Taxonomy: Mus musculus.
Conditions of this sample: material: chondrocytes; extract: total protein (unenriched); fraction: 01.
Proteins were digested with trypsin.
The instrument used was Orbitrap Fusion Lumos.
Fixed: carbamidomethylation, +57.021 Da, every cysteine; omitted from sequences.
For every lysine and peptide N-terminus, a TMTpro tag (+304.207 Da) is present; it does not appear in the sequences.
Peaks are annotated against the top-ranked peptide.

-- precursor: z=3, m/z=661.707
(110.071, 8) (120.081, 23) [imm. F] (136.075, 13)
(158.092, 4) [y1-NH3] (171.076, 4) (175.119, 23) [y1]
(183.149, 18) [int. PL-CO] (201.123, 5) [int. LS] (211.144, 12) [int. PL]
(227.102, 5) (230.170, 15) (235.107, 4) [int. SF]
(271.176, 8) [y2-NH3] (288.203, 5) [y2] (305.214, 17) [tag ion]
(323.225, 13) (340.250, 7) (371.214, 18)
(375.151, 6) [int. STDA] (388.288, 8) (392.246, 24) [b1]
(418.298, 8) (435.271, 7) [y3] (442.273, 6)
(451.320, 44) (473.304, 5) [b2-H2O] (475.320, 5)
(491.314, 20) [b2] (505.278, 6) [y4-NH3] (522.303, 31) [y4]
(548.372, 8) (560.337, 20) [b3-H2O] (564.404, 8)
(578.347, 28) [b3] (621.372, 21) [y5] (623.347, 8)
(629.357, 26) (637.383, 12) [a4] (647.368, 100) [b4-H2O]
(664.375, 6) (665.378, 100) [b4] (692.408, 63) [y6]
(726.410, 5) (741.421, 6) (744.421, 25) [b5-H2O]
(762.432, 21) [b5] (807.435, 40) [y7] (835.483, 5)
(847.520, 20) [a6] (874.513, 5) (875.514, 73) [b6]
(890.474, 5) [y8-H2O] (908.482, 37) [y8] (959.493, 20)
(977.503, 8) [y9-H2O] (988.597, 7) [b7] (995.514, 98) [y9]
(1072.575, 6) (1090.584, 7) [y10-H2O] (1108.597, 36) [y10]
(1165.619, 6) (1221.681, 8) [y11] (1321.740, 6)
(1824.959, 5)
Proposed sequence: SVSSPLLSTDAVSFLR
Assignment confidence: confident
Formula: C82[13C]7H148N20[15N]2O28
Matched intensity: 78%
Bonds covered: 15 of 15
Observed mass: 1982.099 Da
Order not shown by the fragments: none